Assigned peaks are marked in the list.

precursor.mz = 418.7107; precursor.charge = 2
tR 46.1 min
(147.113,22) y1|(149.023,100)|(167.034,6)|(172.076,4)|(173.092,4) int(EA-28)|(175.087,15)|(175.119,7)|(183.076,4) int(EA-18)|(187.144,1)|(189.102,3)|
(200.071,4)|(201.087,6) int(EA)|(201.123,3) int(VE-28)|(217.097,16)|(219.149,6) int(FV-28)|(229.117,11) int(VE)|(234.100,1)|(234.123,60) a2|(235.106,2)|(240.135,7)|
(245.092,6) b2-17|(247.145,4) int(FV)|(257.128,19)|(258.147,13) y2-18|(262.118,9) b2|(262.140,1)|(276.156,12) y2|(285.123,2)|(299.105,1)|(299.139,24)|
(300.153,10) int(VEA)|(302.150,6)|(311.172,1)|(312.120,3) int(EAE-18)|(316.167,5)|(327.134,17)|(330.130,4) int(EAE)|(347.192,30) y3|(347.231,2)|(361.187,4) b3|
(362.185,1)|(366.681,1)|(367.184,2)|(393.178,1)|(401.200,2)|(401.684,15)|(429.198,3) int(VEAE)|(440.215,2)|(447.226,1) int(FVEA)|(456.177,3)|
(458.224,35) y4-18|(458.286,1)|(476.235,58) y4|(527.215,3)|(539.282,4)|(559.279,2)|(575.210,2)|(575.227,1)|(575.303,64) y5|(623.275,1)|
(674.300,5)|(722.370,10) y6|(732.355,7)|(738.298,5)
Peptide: NFVEAEK
Probability: 99%
Competing matches: none
Chemical formula: C37H57N9O13
Explained intensity: 56%
Bond coverage: 6 of 6
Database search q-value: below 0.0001
From protein: Serine/threonine protein phosphatase (B9G79_06100, A0A1Z3N6S9)
Measured neutral mass: 835.407 Da
Order taken from the database: none

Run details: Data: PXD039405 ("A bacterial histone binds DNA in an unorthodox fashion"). Digestion was done with trypsin. MS/MS fragmentation: HCD.